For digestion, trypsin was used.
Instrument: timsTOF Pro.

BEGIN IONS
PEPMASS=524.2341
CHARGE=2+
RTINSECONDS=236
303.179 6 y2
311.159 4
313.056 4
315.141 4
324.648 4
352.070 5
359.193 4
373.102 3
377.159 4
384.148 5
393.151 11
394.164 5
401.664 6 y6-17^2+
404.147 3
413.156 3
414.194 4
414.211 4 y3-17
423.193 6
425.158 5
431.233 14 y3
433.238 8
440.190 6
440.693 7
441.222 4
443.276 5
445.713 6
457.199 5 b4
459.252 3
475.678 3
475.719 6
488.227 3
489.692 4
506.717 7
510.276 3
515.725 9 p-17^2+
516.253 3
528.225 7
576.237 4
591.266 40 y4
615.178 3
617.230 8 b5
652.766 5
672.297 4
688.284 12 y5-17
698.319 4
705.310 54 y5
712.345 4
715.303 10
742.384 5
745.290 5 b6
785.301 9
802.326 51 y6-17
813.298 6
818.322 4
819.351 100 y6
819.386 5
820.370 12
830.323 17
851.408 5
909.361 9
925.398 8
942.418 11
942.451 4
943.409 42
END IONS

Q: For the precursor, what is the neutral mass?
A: 1046.454 Da = 2 × (m/z − 1.00728).

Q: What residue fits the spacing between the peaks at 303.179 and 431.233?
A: Between the peaks lies a gap of 128.054, matching glutamine (Q), for which the residue mass is 128.059.

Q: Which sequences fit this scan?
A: {"DLNNC(cam)QQR": "high, 99%"}

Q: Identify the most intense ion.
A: m/z 819.351 is identified as y6, representing the last 6 residues (NNCQQR), charge 1+.

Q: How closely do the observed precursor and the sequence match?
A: The m/z should be 524.2354 in theory, so the error is -2.6 ppm.

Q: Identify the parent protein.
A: Vitellogenin (vtg1, Q92093, Oncorhynchus mykiss), residues 184 to 191; the same sequence is also encoded elsewhere (other genes: 43).